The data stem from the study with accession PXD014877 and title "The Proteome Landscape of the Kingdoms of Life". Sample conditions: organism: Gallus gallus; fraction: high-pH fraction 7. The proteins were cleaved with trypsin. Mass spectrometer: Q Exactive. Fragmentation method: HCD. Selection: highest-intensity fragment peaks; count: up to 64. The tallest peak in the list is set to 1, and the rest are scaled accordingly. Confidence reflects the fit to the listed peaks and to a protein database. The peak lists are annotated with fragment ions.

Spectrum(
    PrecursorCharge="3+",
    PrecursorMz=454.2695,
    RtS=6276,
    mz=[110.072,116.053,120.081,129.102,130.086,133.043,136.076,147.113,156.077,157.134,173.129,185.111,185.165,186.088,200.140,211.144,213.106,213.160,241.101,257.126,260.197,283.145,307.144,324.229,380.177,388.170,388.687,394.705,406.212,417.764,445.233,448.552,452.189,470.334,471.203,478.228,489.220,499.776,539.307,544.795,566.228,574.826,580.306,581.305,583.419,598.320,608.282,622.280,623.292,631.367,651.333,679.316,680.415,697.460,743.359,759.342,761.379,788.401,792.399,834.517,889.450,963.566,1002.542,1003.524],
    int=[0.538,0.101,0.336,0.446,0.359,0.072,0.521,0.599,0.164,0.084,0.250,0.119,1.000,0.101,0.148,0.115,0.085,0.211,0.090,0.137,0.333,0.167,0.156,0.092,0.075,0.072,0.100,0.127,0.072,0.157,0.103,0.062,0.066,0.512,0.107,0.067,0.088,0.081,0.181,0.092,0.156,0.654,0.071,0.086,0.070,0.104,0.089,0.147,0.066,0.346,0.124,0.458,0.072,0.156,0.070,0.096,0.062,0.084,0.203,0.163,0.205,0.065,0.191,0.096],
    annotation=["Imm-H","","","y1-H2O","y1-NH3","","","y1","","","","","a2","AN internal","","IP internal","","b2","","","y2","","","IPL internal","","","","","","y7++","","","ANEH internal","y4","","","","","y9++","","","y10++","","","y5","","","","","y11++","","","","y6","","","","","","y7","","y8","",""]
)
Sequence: VLANEHNIPLLK
Match confidence: 0.99
Other possibilities: nothing close
Molecular formula: C62H105N17O17 | Calculated mass: 1359.7874 Da | Precursor mass error: -0.6 ppm | Share of listed intensity explained: 51% | Bonds covered: 10 of 11 | Source protein: Importin-5 (IPO5, A0A8V0XP15)